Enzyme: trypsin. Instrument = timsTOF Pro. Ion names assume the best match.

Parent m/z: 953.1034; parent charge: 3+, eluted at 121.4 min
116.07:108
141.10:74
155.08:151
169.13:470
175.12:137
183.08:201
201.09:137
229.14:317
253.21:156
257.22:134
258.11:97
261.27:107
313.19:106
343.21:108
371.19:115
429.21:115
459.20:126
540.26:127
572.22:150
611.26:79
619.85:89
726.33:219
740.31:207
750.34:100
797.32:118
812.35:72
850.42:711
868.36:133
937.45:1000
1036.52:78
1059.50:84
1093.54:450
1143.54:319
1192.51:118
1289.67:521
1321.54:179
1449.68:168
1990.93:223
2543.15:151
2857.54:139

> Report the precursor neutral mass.
2856.288 Da, where the mass equals 3 times (m/z − 1.00728).

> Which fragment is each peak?
ion	m/z
y1 +R	175.12
y4 +SMF	540.26
y8	850.42
y9 +S	937.45
y10 +V	1036.52
y11 +G	1093.54
y13 +PV	1289.67
y14 +C[+57.0215]	1449.68
y24^2	1059.50
y26^2 +PA	1143.54
y28 +PC[+57.0215]	2543.15
b2 +[+42.0106]-SA	201.09
b3 +G	258.11
b6 +GPC[+57.0215]	572.22
b8 +PA	740.31
b9 +G	797.32
b10 +A	868.36
b17	1321.54
b2-H2O	183.08

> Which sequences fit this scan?
[+42.0106]-SAGGPC[+57.0215]PAGAGGGPGGASC[+57.0215]PVGVSPGGVSMFR (prob. 99%)

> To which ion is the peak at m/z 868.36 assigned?
m/z 868.36 is identified as b10, representing the first 10 residues (SAGGPCPAGA), charge 1+.

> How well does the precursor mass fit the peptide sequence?
Calculated m/z: 953.0987; error: +5.0 ppm.